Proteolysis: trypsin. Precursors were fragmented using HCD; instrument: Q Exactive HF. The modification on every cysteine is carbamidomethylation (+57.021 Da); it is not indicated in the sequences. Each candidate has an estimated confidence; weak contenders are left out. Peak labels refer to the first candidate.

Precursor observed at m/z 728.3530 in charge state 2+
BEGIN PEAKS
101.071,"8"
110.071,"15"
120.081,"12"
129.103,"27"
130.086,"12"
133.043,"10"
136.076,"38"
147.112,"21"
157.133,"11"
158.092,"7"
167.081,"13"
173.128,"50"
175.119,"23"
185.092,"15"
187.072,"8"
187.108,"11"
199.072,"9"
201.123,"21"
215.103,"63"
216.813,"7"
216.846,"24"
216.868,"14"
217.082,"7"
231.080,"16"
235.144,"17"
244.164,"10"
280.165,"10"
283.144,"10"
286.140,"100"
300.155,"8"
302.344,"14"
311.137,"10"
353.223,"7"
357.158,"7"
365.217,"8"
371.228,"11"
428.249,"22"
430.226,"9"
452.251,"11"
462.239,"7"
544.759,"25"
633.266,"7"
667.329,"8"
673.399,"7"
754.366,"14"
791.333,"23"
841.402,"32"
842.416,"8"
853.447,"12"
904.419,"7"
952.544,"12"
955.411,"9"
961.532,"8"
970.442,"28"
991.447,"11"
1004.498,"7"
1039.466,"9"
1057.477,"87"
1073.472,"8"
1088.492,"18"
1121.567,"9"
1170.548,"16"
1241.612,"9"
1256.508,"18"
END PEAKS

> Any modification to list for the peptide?
No reportable modification.

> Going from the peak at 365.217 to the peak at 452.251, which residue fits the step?
The observed gap, 87.034, agrees with the residue mass of serine (S), 87.032.

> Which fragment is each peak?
{"b3": 286.14, "y10": 1057.48, "b2": 215.10, "y8": 841.40, "y9": 970.44, "y1-H2O": 129.10, "y1": 147.11, "y2-NH3": 201.12, "y11": 1170.55, "y7": 754.37, "y1-NH3": 130.09, "imm. F": 120.08, "a2": 187.11, "y4": 452.25, "y10-H2O": 1039.47, "y12": 1241.61, "internal SE-H2O": 199.07, "internal DAL": 300.16, "internal DA": 187.07, "b11-H2O": 1073.47, "y6": 667.33, "y3": 365.22, "internal SE": 217.08}

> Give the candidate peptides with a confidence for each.
VDALSESSNTSFAK
P(correct): 0.99